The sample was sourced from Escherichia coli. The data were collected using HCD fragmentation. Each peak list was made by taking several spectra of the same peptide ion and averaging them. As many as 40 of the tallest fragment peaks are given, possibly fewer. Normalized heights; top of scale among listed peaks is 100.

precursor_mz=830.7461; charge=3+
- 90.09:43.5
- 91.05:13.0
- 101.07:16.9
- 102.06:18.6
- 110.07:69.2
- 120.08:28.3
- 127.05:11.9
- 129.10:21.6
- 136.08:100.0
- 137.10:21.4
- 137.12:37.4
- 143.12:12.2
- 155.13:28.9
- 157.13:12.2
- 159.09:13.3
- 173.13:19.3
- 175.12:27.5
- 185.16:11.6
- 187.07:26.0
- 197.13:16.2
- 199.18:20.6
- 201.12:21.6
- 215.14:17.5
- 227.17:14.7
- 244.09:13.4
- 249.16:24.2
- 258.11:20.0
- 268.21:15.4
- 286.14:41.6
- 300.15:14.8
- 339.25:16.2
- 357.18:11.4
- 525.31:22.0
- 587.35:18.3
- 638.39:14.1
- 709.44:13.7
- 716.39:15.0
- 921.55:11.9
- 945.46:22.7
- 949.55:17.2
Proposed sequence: GDLYIDDHHTVEDTGLALGEALK(+8)
Est. probability: 90%
Modified residues: a heavy SILAC label on K23
Formula: C102[13C]6H168N26[15N]2O39
Calculated mass: 2489.2165 Da
Explained intensity: 45%
Organism: Escherichia coli
Residues whose order the peaks leave open: G1-L3, Y4-L16, G19-E20
Fragment matches:
102.06  imm. E
110.07  imm. H
136.08  imm. Y
137.12  y1-H2O
155.13  y1
258.11  internal-GEA
268.21  y2
286.14  b3
300.15  internal-LGE
339.25  y3
525.31  y5
638.39  y6
709.44  y7